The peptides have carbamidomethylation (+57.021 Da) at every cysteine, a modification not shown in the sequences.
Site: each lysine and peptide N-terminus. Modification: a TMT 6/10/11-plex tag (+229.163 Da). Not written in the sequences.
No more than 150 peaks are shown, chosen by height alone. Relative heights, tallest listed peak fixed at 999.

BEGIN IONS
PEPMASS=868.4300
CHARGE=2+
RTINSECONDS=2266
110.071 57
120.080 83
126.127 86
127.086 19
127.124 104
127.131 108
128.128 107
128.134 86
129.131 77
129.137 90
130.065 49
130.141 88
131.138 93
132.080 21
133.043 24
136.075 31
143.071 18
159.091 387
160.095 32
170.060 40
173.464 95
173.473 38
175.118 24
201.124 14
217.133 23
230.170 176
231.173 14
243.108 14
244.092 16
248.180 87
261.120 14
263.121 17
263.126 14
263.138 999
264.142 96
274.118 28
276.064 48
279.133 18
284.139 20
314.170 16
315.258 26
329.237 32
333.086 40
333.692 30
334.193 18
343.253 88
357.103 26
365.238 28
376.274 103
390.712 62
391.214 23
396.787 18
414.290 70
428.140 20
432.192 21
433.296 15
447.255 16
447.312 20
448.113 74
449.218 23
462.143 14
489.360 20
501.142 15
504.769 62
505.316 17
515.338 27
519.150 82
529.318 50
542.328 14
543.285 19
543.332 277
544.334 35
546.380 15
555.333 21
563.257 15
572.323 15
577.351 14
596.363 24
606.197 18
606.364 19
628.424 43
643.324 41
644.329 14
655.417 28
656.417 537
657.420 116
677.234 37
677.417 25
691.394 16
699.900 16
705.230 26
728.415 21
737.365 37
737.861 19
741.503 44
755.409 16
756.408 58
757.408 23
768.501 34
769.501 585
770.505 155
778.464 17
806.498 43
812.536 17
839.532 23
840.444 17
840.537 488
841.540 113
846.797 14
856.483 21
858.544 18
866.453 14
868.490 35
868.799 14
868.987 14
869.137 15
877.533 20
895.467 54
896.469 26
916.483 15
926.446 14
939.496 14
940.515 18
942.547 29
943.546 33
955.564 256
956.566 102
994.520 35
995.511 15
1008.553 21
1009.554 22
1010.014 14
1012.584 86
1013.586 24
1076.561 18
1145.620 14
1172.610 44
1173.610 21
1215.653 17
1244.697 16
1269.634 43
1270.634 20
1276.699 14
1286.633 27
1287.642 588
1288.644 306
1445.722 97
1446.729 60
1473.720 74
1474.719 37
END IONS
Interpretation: LAELIAN[Deamidated]GCDWPF
Confidence in the match: 0.99
Elemental formula: C77[13C]4H119N16[15N]O23S
Theoretical neutral mass: 1734.8490 Da
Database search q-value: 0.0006
Protein: GAF domain-containing protein (CTHT_0052430, G0SDN7)
Protein positions: 179-191
Precursor neutral mass: 1734.845 Da
Peak identities: 263.138: y(2), 1287.642: b(10), 769.501: b(5), 656.417: b(4), 840.537: b(6), 159.091: Imm-W, 1288.644: b(10) M+1, 543.332: b(3), 955.564: b(7), 230.170: cleaved tag, 770.505: b(5) M+1, 657.420: b(4) M+1, 841.540: b(6) M+1, 127.131: reporter ion, 128.128: reporter ion, 127.124: reporter ion, 956.566: b(7) M+1, 1445.722: a(11), 264.142: y(2) M+1, 131.138: reporter ion, 129.137: reporter ion, 130.141: reporter ion, 343.253: b(1), 126.127: reporter ion, 1012.584: b(8), 128.134: reporter ion, 120.080: Imm-F, 129.131: reporter ion, 1473.720: b(11), 448.113: internal N[Deamidated]GCD, 414.290: b(2), 1446.729: a(11) M+1, 276.064: internal CD, 741.503: a(5), 1172.610: b(9), 628.424: a(4), 1269.634: b(10)-H2O, 333.086: internal N[Deamidated]GC, 1474.719: b(11) M+1, 544.334: b(3) M+1, 160.095: Imm-W M+1, 515.338: a(3), 315.258: a(1), 133.043: Imm-C(cam), 1013.586: b(8) M+1, 449.218: y(3), 1173.610: b(9) M+1, 284.139: internal WP, 1270.634: b(10)-H2O M+1, 314.170: internal AEL, 244.092: internal AN[Deamidated]G, 462.143: internal CDW, 231.173: cleaved tag M+1

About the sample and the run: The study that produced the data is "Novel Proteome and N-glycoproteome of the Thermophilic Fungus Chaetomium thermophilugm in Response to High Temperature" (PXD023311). Taxonomy: Thermochaetoides thermophila. The sample: strain: CGMCC 3.17990; material: mycelium; medium: CCM medium; time: 3 days growth; temperature: 30, 50 and 55 °C mixed in one TMT set; fraction: 16. The proteins had been digested by trypsin. The instrument in this experiment was Q Exactive Plus; ions were fragmented by HCD.